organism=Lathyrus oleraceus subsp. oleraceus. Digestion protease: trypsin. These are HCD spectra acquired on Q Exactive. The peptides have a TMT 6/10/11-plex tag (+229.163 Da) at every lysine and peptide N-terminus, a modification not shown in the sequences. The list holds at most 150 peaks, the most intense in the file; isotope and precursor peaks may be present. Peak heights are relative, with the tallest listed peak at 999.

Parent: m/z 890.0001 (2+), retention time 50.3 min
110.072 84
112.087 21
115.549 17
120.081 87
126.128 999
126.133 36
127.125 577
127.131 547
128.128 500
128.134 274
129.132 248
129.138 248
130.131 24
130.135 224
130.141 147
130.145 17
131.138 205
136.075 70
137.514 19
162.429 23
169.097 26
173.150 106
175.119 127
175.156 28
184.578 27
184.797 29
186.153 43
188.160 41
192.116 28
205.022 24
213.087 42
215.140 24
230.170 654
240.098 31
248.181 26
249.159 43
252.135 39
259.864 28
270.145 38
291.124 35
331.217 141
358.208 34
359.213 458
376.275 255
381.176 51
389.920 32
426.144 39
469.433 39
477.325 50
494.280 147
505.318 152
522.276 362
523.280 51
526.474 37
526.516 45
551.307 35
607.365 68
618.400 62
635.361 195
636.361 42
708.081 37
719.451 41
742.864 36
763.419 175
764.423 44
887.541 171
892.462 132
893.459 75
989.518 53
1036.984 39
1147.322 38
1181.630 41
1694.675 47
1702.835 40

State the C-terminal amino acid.
Lysine, K.

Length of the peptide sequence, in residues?
It contains 11 residues.

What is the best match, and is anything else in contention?
EYIQEPATIEK
Reliability: firm, 99%

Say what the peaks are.
- 126.128: reporter ion
- 230.170: intact tag
- 127.125: reporter ion
- 127.131: reporter ion
- 128.128: reporter ion
- 359.213: b1
- 522.276: b2
- 128.134: reporter ion
- 376.275: y1
- 129.132: reporter ion
- 129.138: reporter ion
- 130.135: reporter ion
- 131.138: reporter ion
- 635.361: b3
- 763.419: b4
- 887.541: y6
- 505.318: y2
- 130.141: reporter ion
- 494.280: a2
- 331.217: a1
- 892.462: b5
- 893.459: b5 isotope
- 136.075: Y immonium
- 607.365: a3
- 618.400: y3
- 989.518: b6
- 523.280: b2 isotope
- 764.423: b4 isotope
- 636.361: b3 isotope
- 719.451: y4
- 252.135: internal PAT-18
- 270.145: internal PAT
- 126.133: reporter ion
- 169.097: internal PA
- 215.140: internal TI
- 130.131: reporter ion
- 130.145: reporter ion

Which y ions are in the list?
y1, y2, y3, y4 and y6.

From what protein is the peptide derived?
Mitochondrial ATP synthase subunit G protein (KIW84_070559, A0A9D4ZUL7, Pisum sativum), residues 36 to 46.